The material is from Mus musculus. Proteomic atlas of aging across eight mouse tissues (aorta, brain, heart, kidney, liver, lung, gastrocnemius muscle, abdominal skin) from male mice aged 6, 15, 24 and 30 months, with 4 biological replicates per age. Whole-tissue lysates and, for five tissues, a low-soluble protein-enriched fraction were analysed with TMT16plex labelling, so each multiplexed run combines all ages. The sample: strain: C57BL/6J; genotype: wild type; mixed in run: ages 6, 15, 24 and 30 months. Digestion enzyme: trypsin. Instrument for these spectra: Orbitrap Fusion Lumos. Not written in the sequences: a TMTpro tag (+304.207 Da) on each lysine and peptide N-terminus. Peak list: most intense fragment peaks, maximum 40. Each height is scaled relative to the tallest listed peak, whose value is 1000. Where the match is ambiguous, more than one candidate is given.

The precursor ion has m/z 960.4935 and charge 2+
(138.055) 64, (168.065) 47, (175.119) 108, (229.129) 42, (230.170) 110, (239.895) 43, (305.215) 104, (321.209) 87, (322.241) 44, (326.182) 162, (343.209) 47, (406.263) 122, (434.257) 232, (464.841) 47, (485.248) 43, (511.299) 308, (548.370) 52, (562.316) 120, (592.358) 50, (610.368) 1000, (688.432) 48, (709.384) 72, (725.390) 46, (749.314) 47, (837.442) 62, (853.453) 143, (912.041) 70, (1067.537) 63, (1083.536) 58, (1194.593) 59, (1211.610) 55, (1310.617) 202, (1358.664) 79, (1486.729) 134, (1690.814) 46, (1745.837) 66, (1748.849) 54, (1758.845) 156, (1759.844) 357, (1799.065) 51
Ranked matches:
  EQFQTEQDVPAPAR (99%)
Error: +0.8 ppm
Intensity explained: 67%
Backbone bonds with an ion: 10 of 13
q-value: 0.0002
What each peak is: y1 (175.12), y2-NH3 (229.13), cleaved tag (305.22), y3-NH3 (326.18), y3 (343.21), a1 (406.26), b1 (434.26), y5 (511.30), b2 (562.32), y6 (610.37), b3 (709.38), y7 (725.39), b4 (837.44), y8 (853.45), b6 (1067.54), y10 (1083.54), y11 (1211.61), b8 (1310.62), y12 (1358.66), y13 (1486.73)